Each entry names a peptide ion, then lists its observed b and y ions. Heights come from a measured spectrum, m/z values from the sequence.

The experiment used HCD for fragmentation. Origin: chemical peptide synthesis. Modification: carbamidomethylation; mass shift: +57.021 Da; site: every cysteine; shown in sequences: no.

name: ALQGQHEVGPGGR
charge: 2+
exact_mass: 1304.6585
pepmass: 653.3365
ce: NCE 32
175.119: 106 y1 / 185.128: 181 b2 / 313.187: 222 b3 / 370.208: 173 b4
386.215: 246 y4 / 404.707: 248 y8++ / 443.236: 929 y5 / 497.247: 443 y10++
542.305: 699 y6 / 561.276: 385 y11++ / 617.818: 455 y12++ / 671.347: 660 y7
764.369: 353 b7 / 808.406: 956 y8 / 863.437: 247 b8 / 920.458: 132 b9
936.465: 277 y9 / 993.486: 1000 y10 / 1121.545: 293 y11

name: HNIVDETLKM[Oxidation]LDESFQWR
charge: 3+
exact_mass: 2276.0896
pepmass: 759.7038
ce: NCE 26
175.119: 165 y1 / 252.109: 618 b2 / 361.198: 121 y2 / 365.193: 232 b3
464.262: 152 b4 / 489.257: 165 y3 / 579.289: 208 b5 / 599.300: 223 b10++
614.277: 127 y9++ / 636.325: 152 y4 / 655.842: 255 b11++ / 678.324: 328 y10++
708.331: 135 b6 / 713.356: 664 b12++ / 723.357: 322 y5 / 734.866: 80 y11++
777.877: 68 b13++ / 785.390: 133 y12++ / 809.379: 193 b7 / 849.911: 372 y13++
852.400: 597 y6 / 907.425: 233 y14++ / 922.463: 350 b8 / 956.959: 524 y15++
958.957: 55 b16++ / 967.427: 453 y7 / 1013.501: 759 y16++ / 1050.558: 254 b9
1070.523: 1000 y17++ / 1080.511: 321 y8 / 1227.546: 302 y9

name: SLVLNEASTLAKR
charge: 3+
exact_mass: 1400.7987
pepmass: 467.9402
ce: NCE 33
175.119: 345 y1 / 201.123: 1000 b2 / 300.192: 136 b3 / 303.214: 66 y2
338.211: 44 y6++ / 373.730: 78 y7++ / 374.251: 146 y3 / 438.251: 138 y8++
487.335: 127 y4 / 495.272: 638 y9++ / 551.814: 498 y10++ / 588.383: 186 y5
601.349: 349 y11++ / 675.415: 584 y6 / 746.452: 509 y7 / 875.495: 370 y8
989.537: 389 y9

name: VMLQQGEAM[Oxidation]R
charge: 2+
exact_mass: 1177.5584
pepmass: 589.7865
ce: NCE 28
175.119: 72 y1 / 231.116: 943 b2 / 322.154: 55 y2 / 344.200: 219 b3
354.161: 31 y6++ / 393.191: 169 y3 / 418.190: 169 y7++ / 472.259: 120 b4
474.732: 466 y8++ / 522.234: 91 y4 / 540.252: 163 y9++ / 579.255: 764 y5
600.317: 87 b5 / 707.314: 1000 y6 / 786.381: 12 b7 / 835.373: 667 y7
857.419: 14 b8 / 948.457: 708 y8 / 1079.497: 75 y9